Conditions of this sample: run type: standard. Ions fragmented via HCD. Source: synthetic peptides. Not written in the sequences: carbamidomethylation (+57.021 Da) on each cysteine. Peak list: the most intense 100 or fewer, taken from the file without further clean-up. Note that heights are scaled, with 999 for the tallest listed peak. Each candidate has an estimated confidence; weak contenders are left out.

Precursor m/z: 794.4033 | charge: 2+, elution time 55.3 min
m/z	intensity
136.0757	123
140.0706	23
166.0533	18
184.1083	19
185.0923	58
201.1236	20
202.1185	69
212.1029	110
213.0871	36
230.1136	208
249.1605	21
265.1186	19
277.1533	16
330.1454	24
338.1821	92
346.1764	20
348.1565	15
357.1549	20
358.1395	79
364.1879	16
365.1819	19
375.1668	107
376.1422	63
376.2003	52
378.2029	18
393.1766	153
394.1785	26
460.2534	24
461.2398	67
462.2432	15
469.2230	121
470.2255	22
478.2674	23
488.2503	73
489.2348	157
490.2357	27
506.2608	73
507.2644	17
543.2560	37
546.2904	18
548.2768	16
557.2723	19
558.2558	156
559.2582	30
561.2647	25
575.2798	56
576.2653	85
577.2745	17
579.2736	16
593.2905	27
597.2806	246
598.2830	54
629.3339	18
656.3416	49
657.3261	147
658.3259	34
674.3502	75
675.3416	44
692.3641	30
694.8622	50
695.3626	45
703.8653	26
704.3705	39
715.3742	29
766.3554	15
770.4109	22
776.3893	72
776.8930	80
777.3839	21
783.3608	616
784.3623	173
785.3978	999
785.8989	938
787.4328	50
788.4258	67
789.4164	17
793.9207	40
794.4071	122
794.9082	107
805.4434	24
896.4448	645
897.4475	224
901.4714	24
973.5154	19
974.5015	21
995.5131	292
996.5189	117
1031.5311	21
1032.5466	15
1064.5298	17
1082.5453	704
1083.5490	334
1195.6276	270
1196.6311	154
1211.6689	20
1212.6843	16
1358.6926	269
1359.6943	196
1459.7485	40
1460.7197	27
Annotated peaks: y2 (338.18); y3 (469.22); y4 (597.28); y5 (783.36); y6 (896.44); y7 (995.51); y8 (1082.55); y9 (1195.63); y10 (1358.69); y11 (1459.75); b2 (230.11); b3 (393.18); b4 (506.26); b5 (593.29); b6 (692.36); b7 (805.44); b11(2+) (703.87); y4-H2O (579.27); y8-H2O (1064.53); b2-H2O (212.10); b2-NH3 (213.09); b3-H2O (375.17); b4-H2O (488.25); b4-NH3 (489.23); b5-H2O (575.28); b5-NH3 (576.27); b6-H2O (674.35); b6-NH3 (675.34); b7-H2O (787.43); b7-NH3 (788.43); b8-H2O (973.52); b8-NH3 (974.50); b11-H2O(2+) (694.86); a2 (202.12); a3 (365.18); a4 (478.27); precursor-H2O(2+) (785.40); precursor(2+) (794.41); internal LS (201.12); internal YL-CO (249.16); internal TY (265.12); internal YL (277.15); internal YLS-H2O (346.18); internal YLS (364.19); internal TYL (378.20); Y immonium (136.08); b3 M+1 (394.18); y3 M+1 (470.23); b4-NH3 M+1 (490.24); b4 M+1 (507.26); y4 M+1 (598.28); b11-H2O(2+) M+1 (695.36); b11(2+) M+1 (704.37); y5 M+1 (784.36); precursor-H2O(2+) M+1 (785.90); precursor(2+) M+1 (794.91); y6 M+1 (897.45); y7 M+1 (996.52); y8 M+1 (1083.55); y9 M+1 (1196.63); y10 M+1 (1359.69)
Possible peptides:
- QTYLSVLWQMRY: 0.99
Chemical formula: C74H110N18O19S
Calculated monoisotopic mass: 1586.7915 Da
Error: +0.3 ppm
Backbone bonds with an ion: 11 of 11